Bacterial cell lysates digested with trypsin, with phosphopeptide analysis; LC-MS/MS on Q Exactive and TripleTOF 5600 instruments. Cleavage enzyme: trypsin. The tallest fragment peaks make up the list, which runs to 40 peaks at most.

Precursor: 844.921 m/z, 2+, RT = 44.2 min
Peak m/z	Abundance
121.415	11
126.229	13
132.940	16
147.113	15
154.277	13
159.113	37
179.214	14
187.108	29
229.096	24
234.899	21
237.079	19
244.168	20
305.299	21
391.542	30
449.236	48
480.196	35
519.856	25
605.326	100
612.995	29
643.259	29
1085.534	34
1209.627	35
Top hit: NNNHYQTLVGVTGSGK
Certainty: 90%
Matched intensity: 45%; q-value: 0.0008; Protein: UvrABC system protein B (uvrB, P94846); Residues: 29-44; Observed mass: 1687.827 Da; Order taken from the database: N3-H4, Q6-V9, G10-V11, T12-G15
Marked peaks: {"y1 +K": 147.113, "y5": 449.236, "y7 +GV": 605.326, "b2 +NN": 229.096, "b4 +NH": 480.196, "b5 +Y": 643.259, "y2-NH3": 187.108}